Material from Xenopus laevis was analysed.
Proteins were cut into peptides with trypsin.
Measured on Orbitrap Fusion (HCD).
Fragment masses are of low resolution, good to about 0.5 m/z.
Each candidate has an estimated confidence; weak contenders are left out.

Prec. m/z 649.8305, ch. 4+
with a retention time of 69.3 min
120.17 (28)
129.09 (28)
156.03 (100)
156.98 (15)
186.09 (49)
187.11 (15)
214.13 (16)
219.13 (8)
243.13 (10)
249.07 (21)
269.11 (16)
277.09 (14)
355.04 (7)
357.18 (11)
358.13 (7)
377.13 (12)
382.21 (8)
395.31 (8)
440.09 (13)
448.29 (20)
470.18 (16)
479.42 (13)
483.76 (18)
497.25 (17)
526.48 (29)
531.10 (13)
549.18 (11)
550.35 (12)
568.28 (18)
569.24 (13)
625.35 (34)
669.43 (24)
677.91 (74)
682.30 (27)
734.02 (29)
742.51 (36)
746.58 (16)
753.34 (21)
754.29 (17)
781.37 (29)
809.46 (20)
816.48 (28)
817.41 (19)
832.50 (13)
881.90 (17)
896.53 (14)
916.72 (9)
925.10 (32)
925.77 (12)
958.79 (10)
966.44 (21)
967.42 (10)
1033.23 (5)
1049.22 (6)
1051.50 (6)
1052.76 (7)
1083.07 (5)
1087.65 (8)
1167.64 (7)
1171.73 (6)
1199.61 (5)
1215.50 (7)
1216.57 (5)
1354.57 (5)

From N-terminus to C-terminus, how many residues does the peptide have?
24 residues.

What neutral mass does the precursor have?
2595.293 Da, calculated as (m/z − 1.00728) × 4.

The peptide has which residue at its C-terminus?
That is histidine (H).

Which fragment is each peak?
156.03: y1, 269.11: y2, 382.21: y3, 497.25: y4, 625.35: y5, 809.46: y7, 526.48: y9(2+), 1354.57: y12, 677.91: y12(2+), 742.51: y13(2+), 568.28: y15(3+), 214.13: b2, 781.37: b8, 448.29: b9(2+), 966.44: b10, 483.76: b10(2+), 186.09: a2, 249.07: y4(2+) or b5(2+), 120.17: imm(F), 967.42: b10 M+1

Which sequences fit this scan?
1. NVKGPDGLNAFESTDNQAIKDLLH (near certain, 99%)

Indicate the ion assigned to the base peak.
m/z 156.03 = y1; the last residue (H), charge 1+.

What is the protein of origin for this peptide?
Myotrophin (mtpn, Q7T0Q1), residues 95 to 118 (not unique: other genes encoding it, 1).